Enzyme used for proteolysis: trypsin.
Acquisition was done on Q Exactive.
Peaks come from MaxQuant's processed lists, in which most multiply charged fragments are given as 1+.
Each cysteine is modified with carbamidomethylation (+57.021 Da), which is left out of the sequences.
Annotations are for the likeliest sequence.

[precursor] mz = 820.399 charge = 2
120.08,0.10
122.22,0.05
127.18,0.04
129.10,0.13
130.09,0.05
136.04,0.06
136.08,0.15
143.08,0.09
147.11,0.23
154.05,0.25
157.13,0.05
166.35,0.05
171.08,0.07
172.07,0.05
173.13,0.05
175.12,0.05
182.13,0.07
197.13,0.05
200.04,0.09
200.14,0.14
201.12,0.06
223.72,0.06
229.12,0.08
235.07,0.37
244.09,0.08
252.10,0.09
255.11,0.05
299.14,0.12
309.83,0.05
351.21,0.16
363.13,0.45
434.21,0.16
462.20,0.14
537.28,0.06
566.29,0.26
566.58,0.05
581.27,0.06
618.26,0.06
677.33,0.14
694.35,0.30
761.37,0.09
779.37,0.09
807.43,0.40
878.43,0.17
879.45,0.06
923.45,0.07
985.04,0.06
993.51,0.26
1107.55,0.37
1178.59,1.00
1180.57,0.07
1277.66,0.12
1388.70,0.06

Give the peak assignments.
147.11 y1 +K; 351.21 y3 +GF; 566.29 y5 +SQ; 694.35 y6 +Q; 807.43 y7 +L; 993.51 y8 +W; 1107.55 y9 +N; 1178.59 y10 +A; 1277.66 y11 +V; 235.07 b2 +SM(+15.99); 363.13 b3 +Q; 462.20 b4 +V; 129.10 y1-H2O; 130.09 y1-NH3; 677.33 y6-NH3; 1388.70 y12-NH3; 171.08 b2-CH4SO; 299.14 b3-CH4SO; 434.21 a4; 120.08 immonium F

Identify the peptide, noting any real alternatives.
- SM(+15.99)QVANWLQSQGFK: 99%

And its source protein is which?
Rhodanese-like/PpiC domain-containing protein 12, chloroplastic (At5g19370, Q93WI0), residues 263 to 276; number of other genes with the same peptide: 3.

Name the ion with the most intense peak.
Assignment for m/z 1178.59: y10, i.e. the last 10 residues (ANWLQSQGFK), charge 1+.

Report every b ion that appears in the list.
b2, b3 and b4.

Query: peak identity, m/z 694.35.
The ion at m/z 694.35 is y6, corresponding to the last 6 residues (QSQGFK), charge 1+.